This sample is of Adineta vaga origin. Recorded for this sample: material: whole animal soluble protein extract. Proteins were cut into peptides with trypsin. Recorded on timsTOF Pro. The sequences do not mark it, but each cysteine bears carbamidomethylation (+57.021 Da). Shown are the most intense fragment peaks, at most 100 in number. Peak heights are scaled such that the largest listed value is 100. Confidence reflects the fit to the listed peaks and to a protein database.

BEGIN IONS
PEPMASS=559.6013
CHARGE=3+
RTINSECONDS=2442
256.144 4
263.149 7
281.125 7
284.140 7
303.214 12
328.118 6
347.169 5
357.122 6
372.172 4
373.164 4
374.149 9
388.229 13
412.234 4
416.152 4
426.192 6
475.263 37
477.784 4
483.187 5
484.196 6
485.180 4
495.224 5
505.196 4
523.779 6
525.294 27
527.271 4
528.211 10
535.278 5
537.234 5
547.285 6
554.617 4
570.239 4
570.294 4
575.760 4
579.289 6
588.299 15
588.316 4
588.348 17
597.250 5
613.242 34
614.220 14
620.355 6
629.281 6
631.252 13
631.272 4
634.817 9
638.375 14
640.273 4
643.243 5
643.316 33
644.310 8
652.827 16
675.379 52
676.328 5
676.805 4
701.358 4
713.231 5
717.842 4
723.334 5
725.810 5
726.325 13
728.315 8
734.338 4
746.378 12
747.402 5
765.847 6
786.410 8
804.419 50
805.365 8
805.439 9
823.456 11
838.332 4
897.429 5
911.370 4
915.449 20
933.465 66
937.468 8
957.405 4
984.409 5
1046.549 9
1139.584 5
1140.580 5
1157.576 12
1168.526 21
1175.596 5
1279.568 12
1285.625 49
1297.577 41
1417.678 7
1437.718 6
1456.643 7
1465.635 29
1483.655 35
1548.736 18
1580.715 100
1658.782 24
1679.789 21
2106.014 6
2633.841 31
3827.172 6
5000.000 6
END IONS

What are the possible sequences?
QGGMQELEESLGDRK - firm, 99%

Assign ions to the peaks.
303.214: y2
357.122: b4-NH3
374.149: b4
475.263: y4
484.196: b5-H2O
485.180: b5-NH3
523.779: y9²⁺
579.289: y10-H2O²⁺
588.299: y10²⁺
588.348: y5
613.242: b6-H2O
614.220: b6-NH3
631.252: b6
675.379: y6
726.325: b7-H2O
765.847: b14²⁺
786.410: y7-H2O
804.419: y7
915.449: y8-H2O
933.465: y8
984.409: b9-H2O
1046.549: y9
1157.576: y10-H2O
1175.596: y10
1417.678: y12-NH3
1548.736: y14

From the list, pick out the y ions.
y2, y4, y5, y6, y7, y8, y9, y10 and y14.

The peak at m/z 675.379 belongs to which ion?
Identity of m/z 675.379: y6 - the last 6 residues (SLGDRK), charge 1+.

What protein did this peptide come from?
Uncharacterized protein (EDS130_LOCUS8892, A0A813YE61, Adineta ricciae), residues 205 to 219; the same sequence is also encoded elsewhere (other genes: 1).